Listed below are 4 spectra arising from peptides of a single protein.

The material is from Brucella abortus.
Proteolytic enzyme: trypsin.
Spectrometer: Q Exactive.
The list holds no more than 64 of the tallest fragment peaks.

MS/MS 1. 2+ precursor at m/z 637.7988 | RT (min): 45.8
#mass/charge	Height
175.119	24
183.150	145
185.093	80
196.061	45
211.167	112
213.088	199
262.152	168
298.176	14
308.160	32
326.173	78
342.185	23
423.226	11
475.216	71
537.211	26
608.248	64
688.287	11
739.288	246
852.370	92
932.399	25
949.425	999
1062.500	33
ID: DPIPIMAC(cam)DSR [99%]
Peak assignments: y1 at 175.119 | a2 at 185.093 | b2 at 213.088 | y2 at 262.152 | a3 at 298.176 | b3-18 at 308.160 | b3 at 326.173 | PIM internal at 342.185 | b4 at 423.226 | y8^2+ at 475.216 | y4 at 537.211 | y5 at 608.248 | y6 at 739.288 | y7 at 852.370 | y8-17 at 932.399 | y8 at 949.425 | y9 at 1062.500

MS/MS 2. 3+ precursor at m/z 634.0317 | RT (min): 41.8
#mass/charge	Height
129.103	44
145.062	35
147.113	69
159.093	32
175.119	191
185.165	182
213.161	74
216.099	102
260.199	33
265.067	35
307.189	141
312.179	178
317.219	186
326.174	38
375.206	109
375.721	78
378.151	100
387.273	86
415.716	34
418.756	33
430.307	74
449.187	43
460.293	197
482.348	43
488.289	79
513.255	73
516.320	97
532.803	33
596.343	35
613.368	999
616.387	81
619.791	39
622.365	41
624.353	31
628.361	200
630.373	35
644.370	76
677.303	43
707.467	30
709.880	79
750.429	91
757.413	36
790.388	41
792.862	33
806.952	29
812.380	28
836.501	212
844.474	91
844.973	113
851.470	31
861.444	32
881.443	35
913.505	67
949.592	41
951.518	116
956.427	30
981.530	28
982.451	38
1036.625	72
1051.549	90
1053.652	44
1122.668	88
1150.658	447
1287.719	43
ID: LVLRPQEISNHPEVIR [99%]
Peak assignments: y1 at 175.119 | a2 at 185.165 | b2 at 213.161 | y5^2+ at 307.189 | PEV internal at 326.174 | y6^2+ at 375.721 | y3 at 387.273 | b7^2+ at 418.756 | b4 at 482.348 | y4 at 516.320 | y9^2+ at 532.803 | y5-17 at 596.343 | y5 at 613.368 | prec-17^3+ at 628.361 | b11^2+ at 644.370 | b6 at 707.467 | y12^2+ at 709.880 | y6 at 750.429 | b13^2+ at 757.413 | b14^2+ at 806.952 | b7 at 836.501 | y14^2+ at 844.474 | y14^2+ 13C at 844.973 | b8 at 949.592 | y8 at 951.518 | b9 at 1036.625 | a10 at 1122.668 | b10 at 1150.658 | b11 at 1287.719

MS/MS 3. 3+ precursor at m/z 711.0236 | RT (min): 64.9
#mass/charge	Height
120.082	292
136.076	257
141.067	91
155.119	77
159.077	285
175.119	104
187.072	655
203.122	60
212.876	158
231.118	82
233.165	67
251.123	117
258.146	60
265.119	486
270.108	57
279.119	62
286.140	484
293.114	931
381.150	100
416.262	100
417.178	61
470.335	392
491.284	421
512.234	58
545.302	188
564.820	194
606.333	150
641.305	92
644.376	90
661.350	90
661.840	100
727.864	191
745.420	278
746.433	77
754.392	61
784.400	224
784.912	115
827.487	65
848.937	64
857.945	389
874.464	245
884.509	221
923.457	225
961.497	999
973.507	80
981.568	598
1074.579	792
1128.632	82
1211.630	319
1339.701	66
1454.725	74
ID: GEVMFIDQHLSETVEQLR [99%]
Peak assignments: immonium F at 120.082 | a2 at 159.077 | y1 at 175.119 | b2 at 187.072 | VM-28 internal at 203.122 | VM internal at 231.118 | MF-28 internal at 251.123 | a3 at 258.146 | MF internal at 279.119 | b3 at 286.140 | DQH internal at 381.150 | y3 at 416.262 | b4 at 417.178 | y4 at 545.302 | y10^2+ at 606.333 | y5 at 644.376 | y11-18^2+ at 661.350 | y11-17^2+ at 661.840 | y12^2+ at 727.864 | y6 at 745.420 | y13^2+ at 784.400 | y14-18^2+ at 848.937 | y14^2+ at 857.945 | y7 at 874.464 | y15^2+ at 923.457 | y8 at 961.497 | y9 at 1074.579 | y10 at 1211.630 | y11 at 1339.701 | y12 at 1454.725
Probably co-isolated: YEFPGDEIPIIK, charge 2, m/z 710.87; its peaks: b2 at 293.114 | y4 at 470.335 | y7 at 827.487 | y8 at 884.509 | y9 at 981.568 | y10 at 1128.632

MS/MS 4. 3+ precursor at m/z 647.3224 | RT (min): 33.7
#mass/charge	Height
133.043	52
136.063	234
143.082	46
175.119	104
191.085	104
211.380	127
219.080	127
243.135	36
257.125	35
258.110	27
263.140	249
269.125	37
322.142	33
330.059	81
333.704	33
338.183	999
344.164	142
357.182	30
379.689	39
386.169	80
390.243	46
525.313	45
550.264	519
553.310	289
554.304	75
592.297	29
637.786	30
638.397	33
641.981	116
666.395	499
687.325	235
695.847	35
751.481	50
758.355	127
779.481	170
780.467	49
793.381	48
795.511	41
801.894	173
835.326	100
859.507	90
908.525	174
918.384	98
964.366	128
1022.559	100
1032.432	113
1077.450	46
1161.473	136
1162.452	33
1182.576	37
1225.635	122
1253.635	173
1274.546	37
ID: ERAPVIIENC(cam)AHPDYR [98%]
Peak assignments: immonium C(cam) at 133.043 | y1 at 175.119 | IE internal at 243.135 | b2-17 at 269.125 | b6^2+ at 333.704 | y2 at 338.183 | y5^2+ at 344.164 | b3 at 357.182 | y6^2+ at 379.689 | b7^2+ at 390.243 | a5 at 525.313 | y4 at 550.264 | b5 at 553.310 | y10^2+ at 637.786 | a6 at 638.397 | b6 at 666.395 | y5 at 687.325 | b12^2+ at 695.847 | a7 at 751.481 | y6 at 758.355 | b7 at 779.481 | b14-17^2+ at 793.381 | b14^2+ at 801.894 | b8 at 908.525 | y7 at 918.384 | b9 at 1022.559 | y8 at 1032.432 | y9 at 1161.473 | b10 at 1182.576 | a11 at 1225.635 | b11 at 1253.635 | y10 at 1274.546

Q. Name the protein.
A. Acetyl-CoA hydrolase/transferase family protein (BruAb1_1062, Q57D74).

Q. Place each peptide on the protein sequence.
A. GEVMFIDQHLSETVEQLR (101-118), DPIPIMACDSR (188-198), LVLRPQEISNHPEVIR (332-347), ERAPVIIENCAHPDYR (442-457).

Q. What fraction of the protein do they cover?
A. 12% of the sequence (61 out of 496 residues).